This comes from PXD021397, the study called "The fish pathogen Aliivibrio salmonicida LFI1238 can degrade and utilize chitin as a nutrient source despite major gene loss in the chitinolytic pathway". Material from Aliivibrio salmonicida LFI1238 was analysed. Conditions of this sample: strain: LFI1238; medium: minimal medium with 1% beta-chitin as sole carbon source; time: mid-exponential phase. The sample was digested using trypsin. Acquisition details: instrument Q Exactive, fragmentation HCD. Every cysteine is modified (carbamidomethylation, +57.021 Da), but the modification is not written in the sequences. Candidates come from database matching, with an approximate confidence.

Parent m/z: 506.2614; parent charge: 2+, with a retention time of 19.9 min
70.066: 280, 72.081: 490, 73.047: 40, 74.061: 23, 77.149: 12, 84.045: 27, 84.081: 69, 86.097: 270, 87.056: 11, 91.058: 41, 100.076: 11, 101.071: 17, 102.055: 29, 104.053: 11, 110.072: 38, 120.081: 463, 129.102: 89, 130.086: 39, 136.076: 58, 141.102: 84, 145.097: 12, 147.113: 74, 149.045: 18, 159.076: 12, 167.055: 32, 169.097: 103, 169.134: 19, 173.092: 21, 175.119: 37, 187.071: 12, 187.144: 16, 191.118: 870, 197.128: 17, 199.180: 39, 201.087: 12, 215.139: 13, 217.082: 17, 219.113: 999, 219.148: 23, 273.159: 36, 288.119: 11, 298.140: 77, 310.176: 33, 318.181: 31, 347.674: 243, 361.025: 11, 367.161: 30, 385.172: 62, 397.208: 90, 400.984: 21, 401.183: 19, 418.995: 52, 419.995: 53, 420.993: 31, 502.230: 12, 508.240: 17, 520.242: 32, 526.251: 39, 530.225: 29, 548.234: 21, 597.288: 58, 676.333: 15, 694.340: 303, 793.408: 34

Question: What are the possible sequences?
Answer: AFVPAESYK
Chance of being right: 0.99
Close rivals: none

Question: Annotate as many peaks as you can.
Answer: 219.113 -> b2, 191.118 -> a2, 72.081 -> immonium V, 120.081 -> immonium F, 694.340 -> y6, 70.066 -> immonium P, 347.674 -> y6++, 169.097 -> int(PA), 397.208 -> y3, 129.102 -> y1-H2O, 141.102 -> int(PA-CO), 298.140 -> int(PAE), 147.113 -> y1, 84.081 -> immonium K-NH3, 385.172 -> int(PAES), 597.288 -> y5, 136.076 -> immonium Y, 130.086 -> y1-NH3, 526.251 -> y4, 793.408 -> y7, 310.176 -> y2, 318.181 -> b3, 102.055 -> immonium E, 84.045 -> immonium E-H2O, 173.092 -> int(AE-CO), 548.234 -> int(PAESY), 169.134 -> int(VP-CO), 508.240 -> y4-H2O, 217.082 -> int(ES), 197.128 -> int(VP), 676.333 -> y6-H2O, 201.087 -> int(AE), 288.119 -> int(AES)

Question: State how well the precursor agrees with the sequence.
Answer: That is an error of +0.9 ppm, since the calculated m/z is 506.2609.